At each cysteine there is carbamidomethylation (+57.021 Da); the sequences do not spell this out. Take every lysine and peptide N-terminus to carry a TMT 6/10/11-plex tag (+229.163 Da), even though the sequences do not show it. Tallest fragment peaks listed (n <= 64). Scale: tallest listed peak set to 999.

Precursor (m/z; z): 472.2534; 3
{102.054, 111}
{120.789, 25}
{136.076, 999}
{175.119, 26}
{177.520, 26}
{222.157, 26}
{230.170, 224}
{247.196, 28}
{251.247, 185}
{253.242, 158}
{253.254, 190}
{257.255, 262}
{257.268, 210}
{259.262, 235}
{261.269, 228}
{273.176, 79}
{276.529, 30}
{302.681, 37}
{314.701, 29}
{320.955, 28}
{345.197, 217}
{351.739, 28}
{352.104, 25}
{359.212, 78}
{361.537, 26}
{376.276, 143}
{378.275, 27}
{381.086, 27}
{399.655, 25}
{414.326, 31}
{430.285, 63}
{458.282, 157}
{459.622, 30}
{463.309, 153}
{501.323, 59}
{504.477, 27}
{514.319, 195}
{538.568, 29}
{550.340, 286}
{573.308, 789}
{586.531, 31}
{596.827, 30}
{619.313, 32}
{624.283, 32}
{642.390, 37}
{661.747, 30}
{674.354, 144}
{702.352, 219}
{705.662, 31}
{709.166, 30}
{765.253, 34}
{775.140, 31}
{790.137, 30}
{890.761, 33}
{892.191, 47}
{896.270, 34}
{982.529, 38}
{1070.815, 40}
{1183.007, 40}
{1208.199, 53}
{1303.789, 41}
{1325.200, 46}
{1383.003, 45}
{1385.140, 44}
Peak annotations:
376.276  y1
463.309  y2
550.340  y3
345.197  b1
458.282  b2
573.308  b3
702.352  b4
430.285  a2
674.354  a4
102.054  imm. E
136.076  imm. Y
230.170  whole tag
Likeliest peptide: DIDEYSSK [0.99]
PTMs: only the fixed ones; Molecular formula: C56[13C]8H101N11[15N]2O22; Theoretical neutral mass: 1413.7393 Da; Mass error: -0.7 ppm; Share of listed intensity explained: 52%; Source protein: Uncharacterized protein (MGAL_10B019598, A0A8B6FN32); Protein positions: 273-280; Order not fixed by the main ion series: none

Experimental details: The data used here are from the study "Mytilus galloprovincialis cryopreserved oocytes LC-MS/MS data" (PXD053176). Taxon: Mytilus galloprovincialis. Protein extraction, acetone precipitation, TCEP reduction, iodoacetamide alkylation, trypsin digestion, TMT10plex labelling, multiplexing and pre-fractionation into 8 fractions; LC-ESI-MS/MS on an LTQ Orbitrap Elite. Conditions of this sample: material: oocytes; multiplexed conditions: seawater control, DMSO 1.5 M, ethylene glycol 1.5 M, each cryoprotectant with flash freezing or monitored slow freezing; fraction: 2. The proteins were cleaved with trypsin. Spectrometer: LTQ Orbitrap Elite.